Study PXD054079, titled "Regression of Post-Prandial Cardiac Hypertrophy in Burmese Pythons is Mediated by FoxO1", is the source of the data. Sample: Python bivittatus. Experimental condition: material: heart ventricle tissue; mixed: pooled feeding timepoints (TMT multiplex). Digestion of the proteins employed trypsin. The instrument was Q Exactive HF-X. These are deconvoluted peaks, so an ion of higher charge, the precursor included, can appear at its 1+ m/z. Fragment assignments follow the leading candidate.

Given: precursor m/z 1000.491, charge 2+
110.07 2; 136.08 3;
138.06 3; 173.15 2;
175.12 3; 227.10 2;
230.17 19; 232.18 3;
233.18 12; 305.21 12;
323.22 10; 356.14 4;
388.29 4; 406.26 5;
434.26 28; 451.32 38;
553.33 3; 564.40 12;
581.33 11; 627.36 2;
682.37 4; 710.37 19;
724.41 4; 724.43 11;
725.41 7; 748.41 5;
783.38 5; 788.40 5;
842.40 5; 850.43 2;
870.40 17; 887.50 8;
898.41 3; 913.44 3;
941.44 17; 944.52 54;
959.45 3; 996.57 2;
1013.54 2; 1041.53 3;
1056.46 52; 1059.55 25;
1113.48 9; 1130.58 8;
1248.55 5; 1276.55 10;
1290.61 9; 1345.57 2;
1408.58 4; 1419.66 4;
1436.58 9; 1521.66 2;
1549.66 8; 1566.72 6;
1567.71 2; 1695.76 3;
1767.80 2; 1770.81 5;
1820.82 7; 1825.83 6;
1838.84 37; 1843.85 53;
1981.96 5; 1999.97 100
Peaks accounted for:
m/z 136.08: imm. Y
m/z 305.21: whole tag
m/z 406.26: a1
m/z 434.26: b1
m/z 451.32: y1
m/z 553.33: a2
m/z 564.40: y2
m/z 581.33: b2
m/z 682.37: a3
m/z 710.37: b3
m/z 724.43: y3
m/z 842.40: a4
m/z 870.40: b4
m/z 887.50: y4
m/z 913.44: a5
m/z 941.44: b5
m/z 944.52: y5
m/z 1056.46: b6
m/z 1059.55: y6
m/z 1113.48: b7
m/z 1130.58: y7
m/z 1248.55: a8
m/z 1276.55: b8
m/z 1290.61: y8
m/z 1408.58: a9
m/z 1419.66: y9
m/z 1436.58: b9
m/z 1521.66: a10
m/z 1549.66: b10
m/z 1566.72: y10
m/z 1999.97: p
Top hit: [+304.2071]-EFEC[+57.0215]AN[+0.9840]GYC[+57.0215]LK[+304.2071]
Est. probability: 99%
Other candidates: n/a
PTMs: a TMTpro tag on the N-terminus, carbamidomethylation on C4, deamidation on N6, carbamidomethylation on C9 and a TMTpro tag on K11 | Chemical formula: C75[13C]14H136N16[15N]4O27S2 | Calculated monoisotopic mass: 1998.9676 Da | Cleavages seen: 10 of 10 | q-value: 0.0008 | From protein: Complement component C9 (C9, A0A9F2R919) | Residues: 80-90 | Observed mass: 1998.967 Da | Order not fixed by the main ion series: none